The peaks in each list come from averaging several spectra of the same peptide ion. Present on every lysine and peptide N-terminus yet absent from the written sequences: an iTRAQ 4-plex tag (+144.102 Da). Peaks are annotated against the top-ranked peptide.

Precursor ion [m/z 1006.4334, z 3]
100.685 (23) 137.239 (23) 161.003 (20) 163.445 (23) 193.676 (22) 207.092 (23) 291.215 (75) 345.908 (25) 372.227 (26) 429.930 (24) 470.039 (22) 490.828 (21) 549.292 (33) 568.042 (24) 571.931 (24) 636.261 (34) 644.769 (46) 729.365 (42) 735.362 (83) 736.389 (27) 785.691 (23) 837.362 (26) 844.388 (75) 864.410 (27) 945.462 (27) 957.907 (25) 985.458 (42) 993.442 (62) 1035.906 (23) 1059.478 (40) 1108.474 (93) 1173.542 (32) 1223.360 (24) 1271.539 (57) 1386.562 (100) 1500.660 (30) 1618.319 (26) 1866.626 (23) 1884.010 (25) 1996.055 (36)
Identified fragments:
291.215,y1
549.292,y3
636.261,y9++
729.365,b5
735.362,y5
844.388,b6
864.410,y6
993.442,y7
1059.478,b8
1108.474,y8
1173.542,b9
1271.539,y9
1386.562,y10
Best match: NINNEDTNNDETIDYDEEGEEEK
Confidence: 99%
Elemental formula: C116[13C]6H185N31[15N]2O56
Calculated monoisotopic mass: 3016.2785 Da
Bonds covered: 12 of 22
Order taken from the database: N1-E5, T7-N8, D10-I13, G19-E20

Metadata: Source organism: Plasmodium falciparum. Peptide fragmentation: HCD.